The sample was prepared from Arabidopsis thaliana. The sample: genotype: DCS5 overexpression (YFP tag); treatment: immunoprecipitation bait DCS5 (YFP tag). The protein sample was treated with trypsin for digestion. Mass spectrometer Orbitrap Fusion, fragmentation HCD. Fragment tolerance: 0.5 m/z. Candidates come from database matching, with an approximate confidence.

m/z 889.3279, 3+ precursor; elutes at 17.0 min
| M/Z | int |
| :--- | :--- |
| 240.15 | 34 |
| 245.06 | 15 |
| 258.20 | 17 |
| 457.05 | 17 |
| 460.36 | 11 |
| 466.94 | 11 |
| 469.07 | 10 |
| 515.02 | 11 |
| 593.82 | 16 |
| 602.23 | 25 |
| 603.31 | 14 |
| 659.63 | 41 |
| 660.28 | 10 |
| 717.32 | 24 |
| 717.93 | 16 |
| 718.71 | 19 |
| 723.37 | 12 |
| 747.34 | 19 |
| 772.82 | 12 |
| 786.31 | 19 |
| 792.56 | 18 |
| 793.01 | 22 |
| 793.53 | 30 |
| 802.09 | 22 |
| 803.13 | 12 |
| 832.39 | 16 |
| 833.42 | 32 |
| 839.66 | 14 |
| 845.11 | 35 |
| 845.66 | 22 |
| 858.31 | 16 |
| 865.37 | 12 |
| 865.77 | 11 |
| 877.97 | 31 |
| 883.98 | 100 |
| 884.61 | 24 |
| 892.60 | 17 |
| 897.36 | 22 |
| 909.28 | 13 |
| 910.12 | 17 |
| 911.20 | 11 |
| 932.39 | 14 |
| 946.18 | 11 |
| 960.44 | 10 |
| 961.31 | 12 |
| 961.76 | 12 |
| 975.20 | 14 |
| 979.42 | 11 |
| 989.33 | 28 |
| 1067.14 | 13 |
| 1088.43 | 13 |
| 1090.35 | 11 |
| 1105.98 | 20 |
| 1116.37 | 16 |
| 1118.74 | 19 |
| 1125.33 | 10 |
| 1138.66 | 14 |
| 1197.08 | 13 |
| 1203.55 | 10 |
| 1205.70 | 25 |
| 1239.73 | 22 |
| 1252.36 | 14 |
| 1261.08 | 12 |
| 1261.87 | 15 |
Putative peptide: KEATGDDDQKDDDEDDQSSDGHED, 99%
Molecular formula: C100H148N30O56 | Calculated monoisotopic mass: 2664.9655 Da | Precursor error: -1.4 ppm | Explained intensity: 30% | Backbone bonds with an ion: 14 of 23 | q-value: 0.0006 | Order taken from the database: K1-E2, A3-T4, D13-D15, D16-Q17, S18-D20, G21-E23
Peak identities: 659.63 b12++; 845.11 b23+++; 240.15 b2-H2O+; 989.33 y9+; 602.23 b6+; 717.32 b7+ or b13++; 1118.74 y20++; 457.05 y4+; 258.20 b2+; 832.39 b8+; 245.06 y2-H2O+; 975.20 y17++; 839.66 b15++; 1088.43 b10+; 961.31 b17++; 1090.35 y19++; 960.44 b9+; 1203.55 b11+